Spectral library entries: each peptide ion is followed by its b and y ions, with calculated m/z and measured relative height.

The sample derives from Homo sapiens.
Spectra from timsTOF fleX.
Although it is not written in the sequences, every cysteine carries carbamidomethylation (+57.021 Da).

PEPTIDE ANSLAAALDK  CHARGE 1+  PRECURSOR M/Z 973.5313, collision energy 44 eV
#1 m/z: 273.119 | I: 67 (b3)
#2 m/z: 375.224 | I: 88 (y3)
#3 m/z: 446.261 | I: 64 (y4)
#4 m/z: 457.241 | I: 95 (b5)
#5 m/z: 517.298 | I: 75 (y5)
#6 m/z: 528.278 | I: 100 (b6)
#7 m/z: 588.335 | I: 54 (y6)
#8 m/z: 599.315 | I: 42 (b7)
#9 m/z: 701.419 | I: 42 (y7)
#10 m/z: 712.399 | I: 37 (b8)
#11 m/z: 827.426 | I: 100 (b9)
#12 m/z: 902.494 | I: 78 (y9)

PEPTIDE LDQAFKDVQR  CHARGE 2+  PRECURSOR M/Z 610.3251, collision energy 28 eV
#1 m/z: 402.246 | I: 83 (y3)
#2 m/z: 428.214 | I: 89 (b4)
#3 m/z: 517.273 | I: 95 (y4)
#4 m/z: 645.368 | I: 96 (y5)
#5 m/z: 792.436 | I: 100 (y6)
#6 m/z: 818.404 | I: 39 (b7)
#7 m/z: 863.473 | I: 51 (y7)
#8 m/z: 917.473 | I: 68 (b8)

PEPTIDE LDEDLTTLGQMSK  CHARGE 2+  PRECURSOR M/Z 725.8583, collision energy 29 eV
#1 m/z: 234.145 | I: 58 (y2)
#2 m/z: 358.161 | I: 54 (b3)
#3 m/z: 473.188 | I: 69 (b4)
#4 m/z: 493.244 | I: 58 (y4)
#5 m/z: 550.265 | I: 46 (y5)
#6 m/z: 586.272 | I: 9 (b5)
#7 m/z: 663.349 | I: 77 (y6)
#8 m/z: 764.397 | I: 16 (y7)
#9 m/z: 788.367 | I: 28 (b7)
#10 m/z: 865.445 | I: 47 (y8)
#11 m/z: 901.451 | I: 100 (b8)
#12 m/z: 978.529 | I: 45 (y9)
#13 m/z: 1093.556 | I: 28 (y10)

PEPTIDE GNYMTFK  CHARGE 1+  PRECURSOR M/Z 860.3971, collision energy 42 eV
#1 m/z: 294.181 | I: 100 (y2)
#2 m/z: 335.135 | I: 24 (b3)
#3 m/z: 395.229 | I: 53 (y3)
#4 m/z: 526.269 | I: 89 (y4)
#5 m/z: 567.223 | I: 26 (b5)
#6 m/z: 689.333 | I: 50 (y5)
#7 m/z: 714.292 | I: 38 (b6)

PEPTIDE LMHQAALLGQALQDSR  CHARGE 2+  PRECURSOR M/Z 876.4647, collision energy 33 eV
#1 m/z: 505.237 | I: 52 (y4)
#2 m/z: 510.249 | I: 70 (b4)
#3 m/z: 652.324 | I: 32 (b6)
#4 m/z: 765.408 | I: 49 (b7)
#5 m/z: 874.438 | I: 55 (y8)
#6 m/z: 878.492 | I: 100 (b8)
#7 m/z: 935.513 | I: 30 (b9)
#8 m/z: 987.522 | I: 46 (y9)
#9 m/z: 1100.606 | I: 53 (y10)
#10 m/z: 1242.680 | I: 11 (y12)
#11 m/z: 1370.739 | I: 38 (y13)

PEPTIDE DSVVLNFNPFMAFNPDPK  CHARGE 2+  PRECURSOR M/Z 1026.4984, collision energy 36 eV
#1 m/z: 244.166 | I: 58 (y2)
#2 m/z: 302.135 | I: 53 (b3)
#3 m/z: 401.203 | I: 64 (b4)
#4 m/z: 456.245 | I: 23 (y4)
#5 m/z: 514.287 | I: 69 (b5)
#6 m/z: 570.288 | I: 100 (y5)
#7 m/z: 628.330 | I: 10 (b6)
#8 m/z: 775.398 | I: 98 (b7)
#9 m/z: 788.394 | I: 92 (y7)
#10 m/z: 889.441 | I: 59 (b8)
#11 m/z: 919.434 | I: 31 (y8)
#12 m/z: 1163.555 | I: 53 (y10)
#13 m/z: 1538.710 | I: 52 (y13)

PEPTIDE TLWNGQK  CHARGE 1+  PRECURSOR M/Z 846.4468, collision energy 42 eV
#1 m/z: 332.193 | I: 76 (y3)
#2 m/z: 446.236 | I: 95 (y4)
#3 m/z: 515.261 | I: 73 (b4)
#4 m/z: 572.283 | I: 100 (b5)
#5 m/z: 632.315 | I: 73 (y5)
#6 m/z: 700.341 | I: 19 (b6)

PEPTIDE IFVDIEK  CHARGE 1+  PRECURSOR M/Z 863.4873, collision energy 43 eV
#1 m/z: 360.228 | I: 77 (b3)
#2 m/z: 475.255 | I: 97 (b4)
#3 m/z: 504.266 | I: 36 (y4)
#4 m/z: 588.339 | I: 100 (b5)
#5 m/z: 603.335 | I: 97 (y5)
#6 m/z: 717.382 | I: 46 (b6)
#7 m/z: 750.403 | I: 48 (y6)

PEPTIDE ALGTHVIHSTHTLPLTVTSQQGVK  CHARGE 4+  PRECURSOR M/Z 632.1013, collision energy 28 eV
#1 m/z: 303.203 | I: 8 (y3)
#2 m/z: 415.238 | I: 41 (b8²⁺)
#3 m/z: 559.320 | I: 40 (y5)
#4 m/z: 628.331 | I: 89 (b12²⁺)
#5 m/z: 646.352 | I: 88 (y6)
#6 m/z: 684.873 | I: 100 (b13²⁺)
#7 m/z: 747.400 | I: 80 (y7)
#8 m/z: 789.941 | I: 58 (b15²⁺)
#9 m/z: 840.465 | I: 52 (b16²⁺)
#10 m/z: 846.468 | I: 59 (y8)
#11 m/z: 889.999 | I: 19 (b17²⁺)
#12 m/z: 947.516 | I: 40 (y9)